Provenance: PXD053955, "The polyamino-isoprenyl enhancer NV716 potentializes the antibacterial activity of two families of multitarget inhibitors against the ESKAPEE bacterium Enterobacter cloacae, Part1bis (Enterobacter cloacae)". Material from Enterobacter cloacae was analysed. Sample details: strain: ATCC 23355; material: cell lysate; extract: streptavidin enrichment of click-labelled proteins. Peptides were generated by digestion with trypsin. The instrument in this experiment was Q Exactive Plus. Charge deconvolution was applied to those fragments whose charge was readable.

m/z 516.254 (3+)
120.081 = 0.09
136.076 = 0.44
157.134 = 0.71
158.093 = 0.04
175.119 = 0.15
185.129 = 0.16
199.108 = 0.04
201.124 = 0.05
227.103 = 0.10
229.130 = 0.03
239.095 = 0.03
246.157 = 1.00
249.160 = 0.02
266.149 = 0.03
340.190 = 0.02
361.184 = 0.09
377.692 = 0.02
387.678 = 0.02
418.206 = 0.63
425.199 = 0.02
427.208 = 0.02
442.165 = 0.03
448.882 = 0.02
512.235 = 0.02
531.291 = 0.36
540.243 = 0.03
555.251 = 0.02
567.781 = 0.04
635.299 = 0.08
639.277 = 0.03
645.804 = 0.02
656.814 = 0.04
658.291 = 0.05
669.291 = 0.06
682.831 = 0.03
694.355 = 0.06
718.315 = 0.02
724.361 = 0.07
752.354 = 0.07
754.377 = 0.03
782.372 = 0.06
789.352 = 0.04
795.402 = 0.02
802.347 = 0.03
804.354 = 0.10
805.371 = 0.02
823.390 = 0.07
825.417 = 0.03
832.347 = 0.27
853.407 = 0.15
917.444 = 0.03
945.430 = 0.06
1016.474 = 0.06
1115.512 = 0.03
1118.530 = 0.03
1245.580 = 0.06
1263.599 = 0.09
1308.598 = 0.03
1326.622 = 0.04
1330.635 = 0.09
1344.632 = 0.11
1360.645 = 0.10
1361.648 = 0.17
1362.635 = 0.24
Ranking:
#1 ALPELSFAYLGDAR, carrying an aluminium ion in place of three protons (+23.958 Da) at an undetermined site (confidence 90%)
Labelled peaks: y2 at 246.157 | a2 at 157.134 | y4 at 418.206 | Imm-Y at 136.076 | y5 at 531.291 | y12 at 1362.635 | b2 at 185.129 | b8 at 853.407 | y1 at 175.119 | y12-18 at 1344.632 | y3 at 361.184 | Imm-F at 120.081 | b6 at 635.299 | b9 at 1016.474 | y6 at 694.355 | b7 at 782.372 | int. LS at 201.124 | y1-17 at 158.093 | y2-17 at 229.130 | a8 at 825.417 | a7 at 754.377 | y5(2+) at 266.149